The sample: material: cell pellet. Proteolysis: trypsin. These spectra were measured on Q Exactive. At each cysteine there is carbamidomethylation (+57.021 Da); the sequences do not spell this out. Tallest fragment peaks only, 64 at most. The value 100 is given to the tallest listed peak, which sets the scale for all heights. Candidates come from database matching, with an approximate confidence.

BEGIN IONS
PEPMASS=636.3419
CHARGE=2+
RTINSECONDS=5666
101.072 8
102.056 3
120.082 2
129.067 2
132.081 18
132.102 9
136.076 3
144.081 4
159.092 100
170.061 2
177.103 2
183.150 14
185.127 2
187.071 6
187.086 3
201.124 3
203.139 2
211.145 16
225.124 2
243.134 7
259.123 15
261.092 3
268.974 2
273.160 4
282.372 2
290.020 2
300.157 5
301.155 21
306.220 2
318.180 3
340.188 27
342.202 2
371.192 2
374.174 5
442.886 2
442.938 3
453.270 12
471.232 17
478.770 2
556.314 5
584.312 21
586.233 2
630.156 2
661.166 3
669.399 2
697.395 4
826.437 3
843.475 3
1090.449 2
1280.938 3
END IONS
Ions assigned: immonium W (159.092), internal PLE (340.188), b5 (584.312), b2 (211.145), a2 (183.150), b4 (453.270), y1 (132.102), immonium Q (101.072), internal LE (243.134), a5 (556.314), internal LEM (374.174), b6 (697.395), internal EM (261.092), immonium E (102.056), y2 (318.180), b7 (826.437), a6 (669.399), internal LEQ (371.192), b3-H2O (306.220), internal LE-H2O (225.124)
Suggested sequence: LPLEMLEQWI [0.99]
Modifications: none
Chemical formula: C60H94N12O16S
Precursor error: +4.8 ppm
Explained intensity: 64%
Protein match: HD domain-containing protein (FUT82_15730, A0A0B7H226)
Position in protein: 410-419